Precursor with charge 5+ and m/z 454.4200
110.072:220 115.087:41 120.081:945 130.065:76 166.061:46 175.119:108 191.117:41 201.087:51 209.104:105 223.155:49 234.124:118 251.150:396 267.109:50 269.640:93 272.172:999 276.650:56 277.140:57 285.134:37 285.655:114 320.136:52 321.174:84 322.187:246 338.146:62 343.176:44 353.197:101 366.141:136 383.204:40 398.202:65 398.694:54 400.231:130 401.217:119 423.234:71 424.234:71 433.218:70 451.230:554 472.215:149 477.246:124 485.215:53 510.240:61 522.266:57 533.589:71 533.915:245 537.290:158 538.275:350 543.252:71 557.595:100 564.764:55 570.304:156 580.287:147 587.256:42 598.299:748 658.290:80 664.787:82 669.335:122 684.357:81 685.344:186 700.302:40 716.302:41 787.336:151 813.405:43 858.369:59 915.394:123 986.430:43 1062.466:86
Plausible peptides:
- LHAEFAAERDWEQFHQ[Deamidated]PR	75%
- LHAEFAAERDWEQ[Deamidated]FHQPR	5%
- LHAEFAAERDWEQFHQPR via the M+1 peak	5%
Source protein: dCTP pyrophosphatase 1 (DCTPP1, Q9H773)
Location: 37-54
Species: Homo sapiens
Observed mass: 2267.064 Da
Fragment annotation (top candidate):
110.072 220 Imm-H
115.087 41 ?
120.081 945 Imm-F
130.065 76 ?
166.061 46 ?
175.119 108 y1
191.117 41 ?
201.087 51 internal AE
209.104 105 internal HA
223.155 49 a2
234.124 118 ?
251.150 396 b2
267.109 50 internal HQ[Deamidated]
269.640 93 y4^2
272.172 999 y2
276.650 56 ?
277.140 57 ?
285.134 37 internal FH
285.655 114 ?
320.136 52 internal HAE-H2O
321.174 84 ?
322.187 246 b3
338.146 62 internal HAE
343.176 44 y5^2
353.197 101 ?
366.141 136 ?
383.204 40 y3-H2O
398.202 65 ?
398.694 54 y6-NH3^2
400.231 130 ?
401.217 119 y3
423.234 71 a4
424.234 71 ?
433.218 70 b4-H2O
451.230 554 b4
472.215 149 internal AERD
477.246 124 ?
485.215 53 internal HAEF
510.240 61 y11^3
522.266 57 ?
533.589 71 ?
533.915 245 y12^3
537.290 158 ?
538.275 350 y4
543.252 71 ?
557.595 100 y13^3
564.764 55 y8^2
570.304 156 a5
580.287 147 b5-H2O
587.256 42 internal ERDW
598.299 748 b5
658.290 80 ?
664.787 82 ?
669.335 122 b6
684.357 81 ?
685.344 186 y5
700.302 40 ?
716.302 41 ?
787.336 151 ?
813.405 43 y6
858.369 59 ?
915.394 123 ?
986.430 43 ?
1062.466 86 ?

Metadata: organism=Homo sapiens. Proteolytic enzyme: trypsin. Note that fragmentation was by HCD.